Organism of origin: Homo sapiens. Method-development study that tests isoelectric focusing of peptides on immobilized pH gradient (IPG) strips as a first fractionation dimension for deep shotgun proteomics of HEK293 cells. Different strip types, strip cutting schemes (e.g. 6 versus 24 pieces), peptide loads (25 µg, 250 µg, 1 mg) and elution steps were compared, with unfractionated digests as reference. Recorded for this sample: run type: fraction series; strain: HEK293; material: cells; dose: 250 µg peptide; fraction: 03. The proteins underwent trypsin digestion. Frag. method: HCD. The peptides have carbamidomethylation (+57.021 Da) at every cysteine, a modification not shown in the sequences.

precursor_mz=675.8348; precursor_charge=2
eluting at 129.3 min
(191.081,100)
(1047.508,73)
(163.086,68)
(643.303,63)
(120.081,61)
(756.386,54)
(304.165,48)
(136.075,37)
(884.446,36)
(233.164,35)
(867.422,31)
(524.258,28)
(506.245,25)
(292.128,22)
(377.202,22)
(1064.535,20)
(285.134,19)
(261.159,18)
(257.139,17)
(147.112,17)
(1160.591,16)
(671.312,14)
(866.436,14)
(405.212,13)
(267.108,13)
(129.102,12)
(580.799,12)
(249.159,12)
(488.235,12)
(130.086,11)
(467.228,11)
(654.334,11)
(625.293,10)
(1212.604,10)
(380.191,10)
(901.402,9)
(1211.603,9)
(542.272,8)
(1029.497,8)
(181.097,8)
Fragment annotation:
120.08: F immonium
129.10: y1-H2O
130.09: y1-NH3
136.08: Y immonium
147.11: y1
163.09: a1
191.08: b1
267.11: internal HE
292.13: internal YQ
304.17: b2
377.20: y3
380.19: internal LHE
405.21: internal LYQ
467.23: b3
488.24: y4-H2O
506.25: y4
524.26: y8^2
542.27: internal YQLH
580.80: y9^2
625.29: y5-H2O
643.30: y5
756.39: y6
866.44: y7-H2O
867.42: y7-NH3
884.45: y7
1029.50: y8-H2O
1047.51: y8
1160.59: y9
Top candidate: [Carbamyl]-FLYQLHETEK
Estimated confidence: almost certain
PTMs: carbamylation on the N-terminus | Elemental formula: C62H91N15O19 | Calculated mass: 1349.6616 Da | Matched intensity: 82% | Taxon: Homo sapiens | Order not shown by the fragments: T8-E9